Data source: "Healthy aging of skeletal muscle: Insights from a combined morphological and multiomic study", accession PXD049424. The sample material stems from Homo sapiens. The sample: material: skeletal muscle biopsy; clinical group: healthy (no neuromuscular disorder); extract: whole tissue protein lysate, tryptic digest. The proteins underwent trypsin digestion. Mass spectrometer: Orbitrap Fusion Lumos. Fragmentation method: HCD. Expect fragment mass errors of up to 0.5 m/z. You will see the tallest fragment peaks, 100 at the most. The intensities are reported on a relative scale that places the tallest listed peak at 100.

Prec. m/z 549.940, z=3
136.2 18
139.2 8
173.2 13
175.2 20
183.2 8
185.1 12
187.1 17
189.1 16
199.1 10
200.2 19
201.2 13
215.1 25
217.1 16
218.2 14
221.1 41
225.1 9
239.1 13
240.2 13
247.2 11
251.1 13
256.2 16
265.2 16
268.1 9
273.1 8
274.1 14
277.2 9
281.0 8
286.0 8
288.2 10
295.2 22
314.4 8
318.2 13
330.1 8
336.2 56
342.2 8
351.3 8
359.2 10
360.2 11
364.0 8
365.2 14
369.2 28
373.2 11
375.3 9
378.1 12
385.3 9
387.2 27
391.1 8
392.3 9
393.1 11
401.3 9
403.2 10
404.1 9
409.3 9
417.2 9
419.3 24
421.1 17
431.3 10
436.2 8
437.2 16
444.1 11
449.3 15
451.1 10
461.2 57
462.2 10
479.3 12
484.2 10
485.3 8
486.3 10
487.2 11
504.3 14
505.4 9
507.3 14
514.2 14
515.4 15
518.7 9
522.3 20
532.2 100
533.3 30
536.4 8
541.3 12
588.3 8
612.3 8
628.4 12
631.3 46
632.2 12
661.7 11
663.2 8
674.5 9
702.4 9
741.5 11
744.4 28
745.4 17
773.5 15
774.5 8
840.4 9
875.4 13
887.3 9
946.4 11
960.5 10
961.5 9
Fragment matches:
175.2: y1
461.2: y4
631.3: y6
744.4: y7
875.4: y8
946.4: y9
217.1: b2
330.1: b3
417.2: b4
702.4: b7
773.5: b8
273.1: y2-NH3
199.1: b2-H2O
189.1: a2
387.2: b8^2 or y3-NH3
514.2: b5-H2O or y5-H2O
532.2: y5 or b5
462.2: y4 iso1
632.2: y6 iso1
745.4: y7 iso1
774.5: b8 iso1
Peptide candidates:
* SELSDGIAMLVAGNDR (99%)
PTMs: none
Chemical formula: C67H114N20O26S
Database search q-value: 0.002
Taxon: Homo sapiens
Neutral mass: 1646.798 Da